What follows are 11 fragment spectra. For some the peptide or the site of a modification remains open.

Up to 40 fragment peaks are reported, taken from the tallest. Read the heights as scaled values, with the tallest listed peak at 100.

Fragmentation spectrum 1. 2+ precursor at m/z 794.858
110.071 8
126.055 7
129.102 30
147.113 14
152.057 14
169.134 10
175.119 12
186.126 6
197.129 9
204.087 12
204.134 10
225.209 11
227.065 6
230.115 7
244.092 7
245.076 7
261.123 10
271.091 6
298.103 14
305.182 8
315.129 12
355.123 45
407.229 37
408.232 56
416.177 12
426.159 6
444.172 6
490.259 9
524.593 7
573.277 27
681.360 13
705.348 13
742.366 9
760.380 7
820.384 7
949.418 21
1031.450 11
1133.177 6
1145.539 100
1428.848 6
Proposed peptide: not identified

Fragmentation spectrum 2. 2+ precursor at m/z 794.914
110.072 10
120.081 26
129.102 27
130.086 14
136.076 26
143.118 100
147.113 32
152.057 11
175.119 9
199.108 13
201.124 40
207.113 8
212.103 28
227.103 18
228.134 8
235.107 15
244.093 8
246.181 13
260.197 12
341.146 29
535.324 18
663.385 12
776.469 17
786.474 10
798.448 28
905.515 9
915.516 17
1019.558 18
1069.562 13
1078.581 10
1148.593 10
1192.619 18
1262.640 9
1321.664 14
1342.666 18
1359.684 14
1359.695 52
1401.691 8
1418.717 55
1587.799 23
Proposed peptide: (cam)-LPENYEELNALVK 0.90
Assignments: y1 147.113; y2 246.181; y7 786.474; y8 915.516; y9 1078.581; y10 1192.619; y11 1321.664; y12 1418.717; y1-H2O 129.102; y1-NH3 130.086; y12-NH3 1401.691; a1 143.118; int. PEN 341.146; immonium Y 136.076

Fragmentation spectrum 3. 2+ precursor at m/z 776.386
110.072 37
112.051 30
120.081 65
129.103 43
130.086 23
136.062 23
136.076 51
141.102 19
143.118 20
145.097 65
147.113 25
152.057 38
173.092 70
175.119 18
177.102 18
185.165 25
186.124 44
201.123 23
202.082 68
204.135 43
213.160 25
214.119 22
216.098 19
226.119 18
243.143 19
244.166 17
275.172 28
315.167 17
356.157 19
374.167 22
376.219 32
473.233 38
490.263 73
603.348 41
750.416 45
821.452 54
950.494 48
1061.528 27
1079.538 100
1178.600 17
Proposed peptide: no confident match

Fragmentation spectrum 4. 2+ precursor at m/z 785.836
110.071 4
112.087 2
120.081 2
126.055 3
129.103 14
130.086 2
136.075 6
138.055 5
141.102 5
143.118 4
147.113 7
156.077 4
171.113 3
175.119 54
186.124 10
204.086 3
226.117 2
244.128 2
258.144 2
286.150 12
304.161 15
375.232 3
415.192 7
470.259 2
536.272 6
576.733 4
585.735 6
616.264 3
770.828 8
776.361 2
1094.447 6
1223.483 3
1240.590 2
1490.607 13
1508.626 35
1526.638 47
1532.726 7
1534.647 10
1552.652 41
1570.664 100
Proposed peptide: unassigned

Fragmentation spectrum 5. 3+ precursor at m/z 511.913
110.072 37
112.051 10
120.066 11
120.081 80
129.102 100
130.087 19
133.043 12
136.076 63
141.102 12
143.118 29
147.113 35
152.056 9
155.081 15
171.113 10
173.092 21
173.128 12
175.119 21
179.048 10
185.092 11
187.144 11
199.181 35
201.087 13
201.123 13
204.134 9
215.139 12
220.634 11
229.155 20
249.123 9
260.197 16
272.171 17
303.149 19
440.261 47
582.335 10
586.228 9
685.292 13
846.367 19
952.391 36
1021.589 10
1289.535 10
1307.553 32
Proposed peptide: ILTGSSEPEAAPAPR + a calcium ion in place of two protons (+37.947 Da) (site open) 0.40
Assignments: y1 175.119; y2 272.171; y4 440.261; y4++ 220.634; y6 582.335; y13 1307.553; b9 952.391; y13-H2O 1289.535; a2 199.181

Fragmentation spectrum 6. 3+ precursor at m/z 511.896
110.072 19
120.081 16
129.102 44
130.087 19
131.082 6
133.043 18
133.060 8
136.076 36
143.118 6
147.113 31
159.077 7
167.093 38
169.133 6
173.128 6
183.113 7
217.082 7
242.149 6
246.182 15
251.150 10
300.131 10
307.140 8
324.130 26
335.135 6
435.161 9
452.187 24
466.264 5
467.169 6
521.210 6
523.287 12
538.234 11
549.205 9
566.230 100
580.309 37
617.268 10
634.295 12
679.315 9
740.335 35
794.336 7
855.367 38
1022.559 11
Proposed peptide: (cam)-HEQNIDC(cam)GGGYVK 0.60; alternatively H(cam)EQNIDC(cam)GGGYVK 0.10; alternatively HE(cam)QNIDC(cam)GGGYVK 0.05
Positional isomers that this scan does not fully resolve.
Assignments (top candidate): y1 147.113; y2 246.182; y4 466.264; y5 523.287; y6 580.309; y7 740.335; y8 855.367; b2 324.130; b3 452.187; b4 566.230; b5 679.315; b6 794.336; y1-H2O 129.102; y1-NH3 130.087; b3-NH3 435.161; b4-NH3 549.205; a1 167.093; a4 538.234; int. GGGY 335.135; immonium H 110.072; immonium C(cam) 133.043; immonium Y 136.076

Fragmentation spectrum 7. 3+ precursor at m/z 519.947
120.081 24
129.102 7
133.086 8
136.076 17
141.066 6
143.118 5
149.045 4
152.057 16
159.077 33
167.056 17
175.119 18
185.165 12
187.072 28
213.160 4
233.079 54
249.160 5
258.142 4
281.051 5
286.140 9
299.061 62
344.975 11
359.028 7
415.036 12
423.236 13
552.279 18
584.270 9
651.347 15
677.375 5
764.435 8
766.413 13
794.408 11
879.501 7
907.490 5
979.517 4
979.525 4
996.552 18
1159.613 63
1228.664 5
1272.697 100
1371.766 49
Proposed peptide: no confident match

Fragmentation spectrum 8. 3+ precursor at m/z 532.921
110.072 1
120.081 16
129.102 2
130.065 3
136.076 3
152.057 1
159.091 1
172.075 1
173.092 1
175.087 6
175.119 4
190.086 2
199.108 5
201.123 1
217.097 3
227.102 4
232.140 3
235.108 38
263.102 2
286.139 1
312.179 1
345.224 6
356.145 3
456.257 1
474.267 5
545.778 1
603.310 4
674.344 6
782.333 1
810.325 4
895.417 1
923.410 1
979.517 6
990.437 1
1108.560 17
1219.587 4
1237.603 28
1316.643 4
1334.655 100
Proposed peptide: unknown

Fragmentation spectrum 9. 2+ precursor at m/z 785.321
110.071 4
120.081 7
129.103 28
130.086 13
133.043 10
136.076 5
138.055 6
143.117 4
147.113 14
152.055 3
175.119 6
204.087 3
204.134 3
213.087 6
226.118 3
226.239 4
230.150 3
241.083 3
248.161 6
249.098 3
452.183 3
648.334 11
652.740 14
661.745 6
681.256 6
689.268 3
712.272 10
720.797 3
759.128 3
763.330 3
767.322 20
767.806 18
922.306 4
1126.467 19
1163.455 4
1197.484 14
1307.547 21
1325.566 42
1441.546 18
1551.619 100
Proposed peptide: EDAGAPVEDSQGQTK, carrying a calcium ion in place of two protons (+37.947 Da) at an undetermined site 0.90
Assignments: y1 147.113; y2 248.161; y6 648.334; y10 1126.467; y11 1197.484; y13 1325.566; y14++ 720.797; b9 922.306; y1-H2O 129.103; y1-NH3 130.086; y2-H2O 230.150; y13-H2O 1307.547; y14-NH3++ 712.272; int. GAP 226.118

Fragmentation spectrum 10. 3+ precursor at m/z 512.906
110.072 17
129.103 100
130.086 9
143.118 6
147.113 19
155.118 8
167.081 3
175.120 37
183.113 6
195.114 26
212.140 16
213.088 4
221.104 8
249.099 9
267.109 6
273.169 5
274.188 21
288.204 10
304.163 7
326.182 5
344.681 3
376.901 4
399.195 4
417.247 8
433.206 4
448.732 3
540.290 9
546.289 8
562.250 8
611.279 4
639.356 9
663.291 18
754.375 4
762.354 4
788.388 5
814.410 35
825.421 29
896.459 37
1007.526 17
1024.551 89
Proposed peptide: KH(cam)HLDGETEEER 0.30; alternatively KHH(cam)LDGETEEER 0.25; alternatively KHHLDGE(cam)TEEER 0.10; alternatively KHHLD(cam)GETEEER 0.10
Positional isomers that this scan does not fully resolve.
Assignments (top candidate): y1 175.120; y2 304.163; y3 433.206; y4 562.250; y5 663.291; b5++ 344.681; immonium H 110.072

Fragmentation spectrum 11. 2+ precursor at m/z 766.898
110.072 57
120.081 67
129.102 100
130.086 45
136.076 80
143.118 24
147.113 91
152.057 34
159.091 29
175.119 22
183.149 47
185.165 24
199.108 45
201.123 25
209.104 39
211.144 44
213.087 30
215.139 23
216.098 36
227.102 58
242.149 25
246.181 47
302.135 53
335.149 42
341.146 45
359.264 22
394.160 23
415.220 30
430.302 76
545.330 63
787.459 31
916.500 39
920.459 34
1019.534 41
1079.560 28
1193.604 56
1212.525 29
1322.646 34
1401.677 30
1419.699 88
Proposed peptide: LPENYEELN(deam)ALVK 0.99
Assignments: y1 147.113; y2 246.181; y3 359.264; y4 430.302; y5 545.330; y7 787.459; y8 916.500; y9 1079.560; y10 1193.604; y11 1322.646; y12 1419.699; b2 211.144; y1-H2O 129.102; y1-NH3 130.086; y12-H2O 1401.677; a2 183.149; int. PE-CO 199.108; int. PE 227.102; int. PEN 341.146; immonium Y 136.076

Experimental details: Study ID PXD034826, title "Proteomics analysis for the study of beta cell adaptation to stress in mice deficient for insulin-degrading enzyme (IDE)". Biological source: Mus musculus. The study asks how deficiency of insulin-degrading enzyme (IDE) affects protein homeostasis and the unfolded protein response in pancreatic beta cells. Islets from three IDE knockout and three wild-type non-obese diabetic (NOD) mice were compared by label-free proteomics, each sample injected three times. Cleaved with trypsin. MS/MS acquired on timsTOF. Note that fragments of known charge are reported as if singly charged.